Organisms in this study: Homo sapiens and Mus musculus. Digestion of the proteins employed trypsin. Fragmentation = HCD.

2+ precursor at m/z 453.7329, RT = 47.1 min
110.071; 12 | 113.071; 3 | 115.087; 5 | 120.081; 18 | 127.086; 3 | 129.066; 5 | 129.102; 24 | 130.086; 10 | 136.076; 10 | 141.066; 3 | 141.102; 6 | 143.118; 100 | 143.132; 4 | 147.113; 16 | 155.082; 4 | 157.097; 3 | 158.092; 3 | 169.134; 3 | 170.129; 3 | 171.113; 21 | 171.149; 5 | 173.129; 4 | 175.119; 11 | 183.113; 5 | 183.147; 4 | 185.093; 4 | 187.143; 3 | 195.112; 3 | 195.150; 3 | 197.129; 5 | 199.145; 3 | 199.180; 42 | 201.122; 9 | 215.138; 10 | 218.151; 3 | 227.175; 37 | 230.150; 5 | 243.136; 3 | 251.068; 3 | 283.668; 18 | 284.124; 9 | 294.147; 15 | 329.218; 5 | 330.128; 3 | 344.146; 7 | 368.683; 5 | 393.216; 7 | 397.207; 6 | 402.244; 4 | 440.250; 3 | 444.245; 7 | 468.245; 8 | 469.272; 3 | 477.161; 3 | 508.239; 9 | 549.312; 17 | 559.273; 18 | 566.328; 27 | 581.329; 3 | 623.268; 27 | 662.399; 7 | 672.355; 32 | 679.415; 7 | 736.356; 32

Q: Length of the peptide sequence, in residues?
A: 8 residues in total.

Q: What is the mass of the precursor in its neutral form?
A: From (m/z − 1.00728) × 2 we get 905.451 Da.

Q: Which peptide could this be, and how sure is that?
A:
  GIIDDVM(+15.99)K	99%

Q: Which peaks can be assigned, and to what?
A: 143.118 a2 | 672.355 y6-CH4SO | 736.356 y6 | 623.268 y5 | 129.102 y1-H2O | 171.113 b2 | 559.273 y5-CH4SO | 147.113 y1 | 294.147 y2 | 130.086 y1-NH3 | 508.239 y4 | 344.146 internal-IDD | 393.216 y3 | 444.245 y4-CH4SO | 230.150 y2-CH4SO | 329.218 y3-CH4SO | 368.683 y6^2 | 477.161 internal-DDVM(+15.99) | 330.128 internal-DDV

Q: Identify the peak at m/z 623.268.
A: The ion y5 gives the peak at m/z 623.268; it corresponds to the last 5 residues (DDVMK), charge 1+.

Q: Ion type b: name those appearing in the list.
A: b2.

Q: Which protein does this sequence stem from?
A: Centrosomal protein of 76 kDa (CEP76, Q8TAP6, Homo sapiens), residues 60 to 67; it is shared, with other genes numbering 1.